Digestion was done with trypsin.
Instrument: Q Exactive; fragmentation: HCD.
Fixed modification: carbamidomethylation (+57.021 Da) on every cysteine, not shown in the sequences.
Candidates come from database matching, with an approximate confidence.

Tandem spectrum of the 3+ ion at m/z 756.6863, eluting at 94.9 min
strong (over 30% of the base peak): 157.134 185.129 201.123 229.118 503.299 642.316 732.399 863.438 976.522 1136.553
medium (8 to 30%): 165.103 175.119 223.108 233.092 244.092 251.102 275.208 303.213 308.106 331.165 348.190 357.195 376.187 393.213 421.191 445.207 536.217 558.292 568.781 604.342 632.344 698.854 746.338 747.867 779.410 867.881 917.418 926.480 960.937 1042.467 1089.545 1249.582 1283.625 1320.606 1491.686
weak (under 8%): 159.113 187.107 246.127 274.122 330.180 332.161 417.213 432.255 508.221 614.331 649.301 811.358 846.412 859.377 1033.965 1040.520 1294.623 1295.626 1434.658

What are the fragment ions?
{"275.21": "y2", "503.30": "y4", "632.34": "y5", "779.41": "y6", "926.48": "y7", "1089.55": "y8", "1249.58": "y9", "1320.61": "y10", "1434.66": "y11", "1491.69": "y12", "746.34": "y12^2", "867.88": "y14^2", "917.42": "y15^2", "960.94": "y16^2", "1042.47": "y17^2", "185.13": "b2", "348.19": "b3", "614.33": "y5-H2O", "859.38": "y14-NH3^2", "1033.97": "y17-NH3^2", "330.18": "b3-H2O", "417.21": "b4-H2O", "157.13": "a2", "357.20": "PMK internal"}

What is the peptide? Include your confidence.
AIYSVNEGNACYFFEPMKK (confidence 0.99)

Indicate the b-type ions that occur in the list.
b2 and b3.

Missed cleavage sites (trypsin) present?
Yes: after K18 (1 in all).